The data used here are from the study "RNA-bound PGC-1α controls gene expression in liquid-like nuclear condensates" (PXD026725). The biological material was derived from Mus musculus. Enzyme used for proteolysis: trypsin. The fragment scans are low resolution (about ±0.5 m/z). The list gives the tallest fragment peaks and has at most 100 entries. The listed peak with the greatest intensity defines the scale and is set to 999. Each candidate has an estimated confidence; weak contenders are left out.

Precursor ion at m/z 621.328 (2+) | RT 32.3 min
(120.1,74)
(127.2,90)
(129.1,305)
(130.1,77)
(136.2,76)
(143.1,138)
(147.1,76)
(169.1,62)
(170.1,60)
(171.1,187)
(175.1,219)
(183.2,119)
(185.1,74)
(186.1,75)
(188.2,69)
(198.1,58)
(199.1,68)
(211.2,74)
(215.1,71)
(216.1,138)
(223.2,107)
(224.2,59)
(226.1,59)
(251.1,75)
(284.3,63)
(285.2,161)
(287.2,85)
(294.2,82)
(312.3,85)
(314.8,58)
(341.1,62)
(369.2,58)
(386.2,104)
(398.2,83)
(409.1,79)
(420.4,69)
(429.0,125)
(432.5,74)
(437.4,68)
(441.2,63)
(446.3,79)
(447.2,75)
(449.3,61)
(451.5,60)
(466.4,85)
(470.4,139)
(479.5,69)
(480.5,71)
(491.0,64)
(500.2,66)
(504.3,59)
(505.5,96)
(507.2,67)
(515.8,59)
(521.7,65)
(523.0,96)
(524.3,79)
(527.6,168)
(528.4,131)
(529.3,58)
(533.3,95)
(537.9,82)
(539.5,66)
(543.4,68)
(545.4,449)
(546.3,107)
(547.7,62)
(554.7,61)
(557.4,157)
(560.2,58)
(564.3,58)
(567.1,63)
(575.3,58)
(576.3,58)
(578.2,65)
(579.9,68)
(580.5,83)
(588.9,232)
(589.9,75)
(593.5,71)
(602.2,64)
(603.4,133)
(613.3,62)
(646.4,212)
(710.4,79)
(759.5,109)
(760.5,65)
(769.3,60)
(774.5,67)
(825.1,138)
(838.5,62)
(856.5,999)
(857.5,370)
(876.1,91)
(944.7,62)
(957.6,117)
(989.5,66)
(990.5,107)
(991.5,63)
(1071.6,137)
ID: VANTPLTPASDR (confidence 99%)
Mods: none
Molecular formula: C52H88N16O19
Calculated mass: 1240.6412 Da
Intensity explained: 35%
Backbone bonds with an ion: 7 of 11
Protein's organism: Mus musculus
Neutral mass: 1240.641 Da
Labelled peaks: y8 at 856.5, y5 at 545.4, y8 13C at 857.5, y1 at 175.1, y6 at 646.4, b2 at 171.1, b3 at 285.2, a2 at 143.1, y10 at 1071.6, y8(2+) at 429.0, y9 at 957.6, y7 at 759.5, y5 13C at 546.3, b4 at 386.2, y7 13C at 760.5, y8-H2O at 838.5, b4-NH3 at 369.2